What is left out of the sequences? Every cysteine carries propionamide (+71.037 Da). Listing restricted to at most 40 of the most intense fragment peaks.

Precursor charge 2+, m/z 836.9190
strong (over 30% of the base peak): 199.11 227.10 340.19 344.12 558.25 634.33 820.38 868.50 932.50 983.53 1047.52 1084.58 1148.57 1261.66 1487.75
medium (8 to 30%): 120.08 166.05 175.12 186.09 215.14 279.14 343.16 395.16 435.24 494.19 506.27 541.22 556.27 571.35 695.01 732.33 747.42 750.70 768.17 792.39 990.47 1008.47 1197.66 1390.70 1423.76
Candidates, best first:
#1 ANPELTDGQIQAM[Oxidation]LR, probability 0.99
Molecular formula: C69H117N21O25S
Explained intensity: 56%
Organism: Homo sapiens
Residues whose order the peaks leave open: A1-N2, G8-Q9, M13-L14
Annotated peaks: y1 = 175.12, y3 = 435.24, y4 = 506.27, y5 = 634.33, y6 = 747.42, y8 = 932.50, y9 = 1047.52, y10 = 1148.57, y11 = 1261.66, y12 = 1390.70, y13 = 1487.75, b2 = 186.09, y8-CH4SO = 868.50, y9-CH4SO = 983.53, y10-CH4SO = 1084.58, y11-CH4SO = 1197.66, y14-H2O++ = 792.39, b4-NH3 = 395.16, PEL internal = 340.19, PELTD internal = 556.27

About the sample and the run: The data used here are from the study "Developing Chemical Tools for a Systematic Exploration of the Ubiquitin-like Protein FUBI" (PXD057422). The specimen is from Homo sapiens. Sample details: strain: HEK293T; material: cell lysate pulldown; extract: neutravidin affinity pulldown. The protease here was trypsin. MS used: Orbitrap Exploris 480. Multiply charged fragments may be listed at their singly charged m/z, since the data were charge-deconvoluted.